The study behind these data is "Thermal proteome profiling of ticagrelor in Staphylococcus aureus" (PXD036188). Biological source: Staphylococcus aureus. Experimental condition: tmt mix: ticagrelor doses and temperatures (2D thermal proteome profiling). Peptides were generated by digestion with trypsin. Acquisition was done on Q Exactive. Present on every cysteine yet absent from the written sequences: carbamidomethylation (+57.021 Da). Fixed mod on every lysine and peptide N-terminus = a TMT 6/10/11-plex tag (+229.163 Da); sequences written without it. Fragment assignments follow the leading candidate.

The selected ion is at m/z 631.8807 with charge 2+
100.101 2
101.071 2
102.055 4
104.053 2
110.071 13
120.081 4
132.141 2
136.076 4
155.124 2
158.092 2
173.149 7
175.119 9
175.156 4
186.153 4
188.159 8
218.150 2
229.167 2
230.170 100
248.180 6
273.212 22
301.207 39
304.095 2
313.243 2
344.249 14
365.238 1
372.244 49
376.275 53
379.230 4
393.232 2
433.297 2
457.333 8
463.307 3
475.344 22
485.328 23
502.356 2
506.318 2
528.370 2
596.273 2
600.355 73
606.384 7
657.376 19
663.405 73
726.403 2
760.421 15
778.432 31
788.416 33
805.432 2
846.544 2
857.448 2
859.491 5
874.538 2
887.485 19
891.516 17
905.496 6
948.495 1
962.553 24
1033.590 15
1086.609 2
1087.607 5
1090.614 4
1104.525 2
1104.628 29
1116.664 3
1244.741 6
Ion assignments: y(1) (376.275) | y(2) (475.344) | y(3) (606.384) | y(4) (663.405) | y(5) (778.432) | y(6) (891.516) | y(7) (962.553) | b(1) (301.207) | b(2) (372.244) | b(3) (485.328) | b(4) (600.355) | b(5) (657.376) | b(6) (788.416) | b(7) (887.485) | y(5)-18 (760.421) | a(1) (273.212) | a(2) (344.249) | a(3) (457.333) | a(7) (859.491) | internal DGM (304.095) | M immonium (104.053) | whole tag (230.170)
Best candidate: AAIDGMVK
ID confidence: confident
Theoretical neutral mass: 1261.7470 Da | Precursor error: -0.1 ppm | Explained intensity: 78% | Bond coverage: 7 of 7 | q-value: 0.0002 | Protein: Probable CtpA-like serine protease (SAV1420, Q99U67) | Residues: 102-109 | Neutral mass: 1261.747 Da